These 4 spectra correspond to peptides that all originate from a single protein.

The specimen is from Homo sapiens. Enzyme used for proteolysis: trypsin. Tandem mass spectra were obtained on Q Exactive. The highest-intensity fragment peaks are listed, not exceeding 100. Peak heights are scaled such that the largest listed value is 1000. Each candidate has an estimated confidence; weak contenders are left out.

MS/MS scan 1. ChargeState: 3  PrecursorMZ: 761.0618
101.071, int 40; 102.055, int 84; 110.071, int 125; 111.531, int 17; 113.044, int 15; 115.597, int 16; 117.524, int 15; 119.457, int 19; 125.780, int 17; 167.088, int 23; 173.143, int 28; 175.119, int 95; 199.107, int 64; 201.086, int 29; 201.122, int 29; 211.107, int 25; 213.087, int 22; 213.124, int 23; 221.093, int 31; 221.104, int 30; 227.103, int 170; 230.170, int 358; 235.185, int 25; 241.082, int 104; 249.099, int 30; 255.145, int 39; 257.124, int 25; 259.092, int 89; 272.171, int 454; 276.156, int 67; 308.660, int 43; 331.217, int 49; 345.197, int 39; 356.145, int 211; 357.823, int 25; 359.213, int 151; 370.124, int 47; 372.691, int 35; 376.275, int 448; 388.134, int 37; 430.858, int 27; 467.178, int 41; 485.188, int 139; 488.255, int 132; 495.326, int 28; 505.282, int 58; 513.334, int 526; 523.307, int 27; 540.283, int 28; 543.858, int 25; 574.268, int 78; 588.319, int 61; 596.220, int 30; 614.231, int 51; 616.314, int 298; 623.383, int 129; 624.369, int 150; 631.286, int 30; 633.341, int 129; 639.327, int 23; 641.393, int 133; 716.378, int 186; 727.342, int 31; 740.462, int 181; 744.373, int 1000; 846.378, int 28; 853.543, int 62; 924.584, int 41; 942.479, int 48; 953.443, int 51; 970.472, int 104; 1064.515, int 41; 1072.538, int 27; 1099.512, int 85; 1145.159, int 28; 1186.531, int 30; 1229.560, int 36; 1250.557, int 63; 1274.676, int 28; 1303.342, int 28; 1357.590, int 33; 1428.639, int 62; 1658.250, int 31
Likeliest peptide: [TMT6plex]-EEQQPEEEEALVQHK[TMT6plex] (99%)
Ion assignments: 101.071 = Q immonium; 102.055 = E immonium; 110.071 = H immonium; 199.107 = internal PE-CO; 201.086 = internal EA; 227.103 = internal PE; 230.170 = tag ion; 241.082 = internal EE-H2O; 257.124 = internal QQ; 259.092 = internal EE; 331.217 = a1; 356.145 = internal PEE; 359.213 = b1; 370.124 = internal EEE-H2O; 376.275 = y1; 388.134 = internal EEE; 485.188 = internal PEEE; 488.255 = b2; 495.326 = y2-H2O; 513.334 = y2; 588.319 = a3; 614.231 = internal PEEEE; 616.314 = b3; 623.383 = y3-H2O; 624.369 = y3-NH3; 641.393 = y3; 716.378 = a4; 727.342 = b4-NH3; 740.462 = y4; 744.373 = b4; 853.543 = y5; 924.584 = y6; 942.479 = a6; 970.472 = b6; 1099.512 = b7; 1357.590 = b9; 1428.639 = b10

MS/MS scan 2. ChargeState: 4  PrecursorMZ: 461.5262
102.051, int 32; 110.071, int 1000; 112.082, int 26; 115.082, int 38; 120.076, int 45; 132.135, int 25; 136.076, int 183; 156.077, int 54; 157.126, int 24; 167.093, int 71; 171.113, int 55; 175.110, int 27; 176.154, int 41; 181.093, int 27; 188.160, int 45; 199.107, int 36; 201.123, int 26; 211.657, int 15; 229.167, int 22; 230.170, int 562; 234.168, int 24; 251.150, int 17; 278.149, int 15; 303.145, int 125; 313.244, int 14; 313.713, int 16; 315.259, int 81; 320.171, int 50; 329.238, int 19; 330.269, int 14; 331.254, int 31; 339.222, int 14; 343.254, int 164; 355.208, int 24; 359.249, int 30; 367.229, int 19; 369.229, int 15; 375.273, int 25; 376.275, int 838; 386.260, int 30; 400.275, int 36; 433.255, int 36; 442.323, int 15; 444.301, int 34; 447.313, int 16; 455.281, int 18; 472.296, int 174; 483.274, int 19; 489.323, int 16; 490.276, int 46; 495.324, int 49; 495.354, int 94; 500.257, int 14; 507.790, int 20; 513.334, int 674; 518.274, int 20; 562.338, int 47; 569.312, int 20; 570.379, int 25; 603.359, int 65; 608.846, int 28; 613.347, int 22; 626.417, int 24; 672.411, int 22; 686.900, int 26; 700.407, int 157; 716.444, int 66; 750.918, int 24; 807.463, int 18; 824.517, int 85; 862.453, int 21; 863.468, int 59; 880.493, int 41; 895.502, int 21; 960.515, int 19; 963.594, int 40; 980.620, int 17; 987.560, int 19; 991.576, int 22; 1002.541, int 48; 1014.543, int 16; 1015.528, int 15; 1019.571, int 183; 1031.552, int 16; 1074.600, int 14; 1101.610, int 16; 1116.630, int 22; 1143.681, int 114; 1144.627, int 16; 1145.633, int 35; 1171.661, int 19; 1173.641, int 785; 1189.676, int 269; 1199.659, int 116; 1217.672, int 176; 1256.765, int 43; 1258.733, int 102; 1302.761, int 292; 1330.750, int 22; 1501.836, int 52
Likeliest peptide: [TMT6plex]-LEDIYRPTIHK[TMT6plex] (99%)
Ion assignments: 110.071 = H immonium; 136.076 = Y immonium; 171.113 = internal PT-CO; 199.107 = internal PT; 230.170 = tag ion; 251.150 = internal IH; 313.713 = y3(2+); 315.259 = a1; 320.171 = internal YR; 343.254 = b1; 355.208 = internal RPT; 359.249 = y1-NH3; 376.275 = y1; 433.255 = internal IYR; 444.301 = a2; 472.296 = b2; 495.324 = y2-H2O; 513.334 = y2; 518.274 = internal YRPT; 569.312 = b3-H2O; 626.417 = y3; 672.411 = a4; 700.407 = b4; 750.918 = y10(2+); 824.517 = y5; 863.468 = b5; 963.594 = y6-NH3; 980.620 = y6; 991.576 = a6; 1002.541 = b6-NH3; 1019.571 = b6; 1116.630 = b7; 1143.681 = y7; 1189.676 = a8; 1199.659 = b8-H2O; 1217.672 = b8; 1256.765 = y8; 1302.761 = a9; 1330.750 = b9

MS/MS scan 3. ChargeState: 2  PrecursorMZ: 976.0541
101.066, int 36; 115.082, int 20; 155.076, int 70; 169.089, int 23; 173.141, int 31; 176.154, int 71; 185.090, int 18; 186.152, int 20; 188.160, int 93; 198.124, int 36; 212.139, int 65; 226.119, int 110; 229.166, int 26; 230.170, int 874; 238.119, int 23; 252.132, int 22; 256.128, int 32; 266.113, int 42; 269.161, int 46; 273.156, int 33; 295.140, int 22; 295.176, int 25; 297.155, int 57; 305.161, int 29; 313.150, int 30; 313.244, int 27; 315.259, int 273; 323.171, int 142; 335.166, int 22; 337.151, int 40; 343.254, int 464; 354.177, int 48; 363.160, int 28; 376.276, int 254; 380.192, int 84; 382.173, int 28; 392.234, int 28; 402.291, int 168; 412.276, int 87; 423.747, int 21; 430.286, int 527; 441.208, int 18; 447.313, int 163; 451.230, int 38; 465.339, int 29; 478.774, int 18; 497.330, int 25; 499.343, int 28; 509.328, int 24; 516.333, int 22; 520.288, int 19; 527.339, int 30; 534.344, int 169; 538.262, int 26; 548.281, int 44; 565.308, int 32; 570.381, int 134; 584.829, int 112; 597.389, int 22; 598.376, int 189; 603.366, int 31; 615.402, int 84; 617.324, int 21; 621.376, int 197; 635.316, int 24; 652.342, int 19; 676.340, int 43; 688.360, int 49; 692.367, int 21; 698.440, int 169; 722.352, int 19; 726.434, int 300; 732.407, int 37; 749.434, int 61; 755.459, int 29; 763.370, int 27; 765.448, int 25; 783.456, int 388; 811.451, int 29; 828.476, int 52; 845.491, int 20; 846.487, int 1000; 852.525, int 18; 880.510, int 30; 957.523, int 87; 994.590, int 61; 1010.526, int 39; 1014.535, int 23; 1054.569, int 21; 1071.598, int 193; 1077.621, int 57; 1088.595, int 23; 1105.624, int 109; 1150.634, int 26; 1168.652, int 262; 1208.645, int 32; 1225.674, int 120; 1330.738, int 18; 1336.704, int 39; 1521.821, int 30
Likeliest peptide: [TMT6plex]-LSPAQGPPQPQSSAK[TMT6plex] (99%)
Ion assignments: 185.090 = internal SP; 198.124 = internal PQ-CO; 226.119 = internal PQ; 230.170 = tag ion; 238.119 = internal SPA-H2O; 252.132 = internal GPP; 256.128 = internal SPA; 295.140 = internal PQS-H2O; 297.155 = internal PAQ; 313.150 = internal PQS; 315.259 = a1; 323.171 = internal PPQ; 343.254 = b1; 354.177 = internal QPQ; 376.276 = y1; 380.192 = internal QGPP; 402.291 = a2; 412.276 = b2-H2O; 430.286 = b2; 441.208 = internal QPQS; 447.313 = y2; 451.230 = internal PQPQ; 478.774 = y7-H2O(2+); 499.343 = a3; 509.328 = b3-H2O; 516.333 = y3-H2O; 527.339 = b3; 534.344 = y3; 538.262 = internal PQPQS; 548.281 = internal PPQPQ; 570.381 = a4; 584.829 = y9(2+); 598.376 = b4; 603.366 = y4-H2O; 621.376 = y4; 635.316 = internal PPQPQS; 698.440 = a5; 726.434 = b5; 732.407 = y5-NH3; 749.434 = y5; 755.459 = a6; 765.448 = b6-H2O; 783.456 = b6; 828.476 = y6-H2O; 846.487 = y6; 880.510 = b7; 957.523 = y7-NH3; 1054.569 = y8-NH3; 1071.598 = y8; 1077.621 = a9; 1088.595 = b9-NH3; 1105.624 = b9; 1150.634 = y9-H2O; 1168.652 = y9; 1208.645 = y10-NH3; 1225.674 = y10; 1330.738 = b11; 1336.704 = y11-NH3; 1521.821 = y13

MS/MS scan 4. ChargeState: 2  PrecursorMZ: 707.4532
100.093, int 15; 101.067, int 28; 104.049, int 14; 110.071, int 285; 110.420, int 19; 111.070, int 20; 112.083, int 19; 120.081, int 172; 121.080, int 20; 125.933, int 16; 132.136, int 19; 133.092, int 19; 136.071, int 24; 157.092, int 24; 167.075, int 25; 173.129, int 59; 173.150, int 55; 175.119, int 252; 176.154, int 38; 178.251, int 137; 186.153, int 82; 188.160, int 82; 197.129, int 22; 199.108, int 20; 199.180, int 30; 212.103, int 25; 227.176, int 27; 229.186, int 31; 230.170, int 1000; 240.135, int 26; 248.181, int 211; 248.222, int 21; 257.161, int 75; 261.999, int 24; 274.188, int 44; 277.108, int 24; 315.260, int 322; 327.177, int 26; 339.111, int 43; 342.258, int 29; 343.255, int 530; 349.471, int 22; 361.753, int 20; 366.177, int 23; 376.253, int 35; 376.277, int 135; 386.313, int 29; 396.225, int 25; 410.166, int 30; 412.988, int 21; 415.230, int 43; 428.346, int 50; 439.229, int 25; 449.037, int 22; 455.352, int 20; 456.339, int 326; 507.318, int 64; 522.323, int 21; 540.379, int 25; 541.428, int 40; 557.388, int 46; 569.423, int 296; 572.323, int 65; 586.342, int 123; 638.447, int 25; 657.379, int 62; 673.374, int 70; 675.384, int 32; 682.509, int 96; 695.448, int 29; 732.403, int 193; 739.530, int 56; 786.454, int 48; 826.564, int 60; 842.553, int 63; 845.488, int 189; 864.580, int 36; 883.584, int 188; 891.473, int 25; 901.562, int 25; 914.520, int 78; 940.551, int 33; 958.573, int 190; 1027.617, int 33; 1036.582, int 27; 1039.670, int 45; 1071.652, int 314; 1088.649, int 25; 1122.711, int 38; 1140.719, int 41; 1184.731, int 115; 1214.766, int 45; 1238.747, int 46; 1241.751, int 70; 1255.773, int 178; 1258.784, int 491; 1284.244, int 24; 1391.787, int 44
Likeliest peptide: [TMT6plex]-LLLLGSGVGTVR (99%)
Ion assignments: 175.119 = y1; 199.180 = internal LL-CO; 227.176 = internal LL; 230.170 = tag ion; 257.161 = y2-NH3; 274.188 = y2; 315.260 = a1; 343.255 = b1; 415.230 = y4-NH3; 428.346 = a2; 456.339 = b2; 541.428 = a3; 569.423 = b3; 675.384 = y7; 682.509 = b4; 732.403 = y8; 739.530 = b5; 826.564 = b6; 845.488 = y9; 883.584 = b7; 940.551 = y10-H2O; 958.573 = y10; 1039.670 = b9; 1071.652 = y11; 1122.711 = b10-H2O; 1140.719 = b10

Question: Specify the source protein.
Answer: WD repeat-containing protein 91 (WDR91, A4D1P6).

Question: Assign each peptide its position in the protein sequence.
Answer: LEDIYRPTIHK (76-86), EEQQPEEEEALVQHK (212-226), LSPAQGPPQPQSSAK (276-290), LLLLGSGVGTVR (465-476).

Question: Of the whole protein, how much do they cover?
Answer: 7% coverage, from 53 of 747 residues.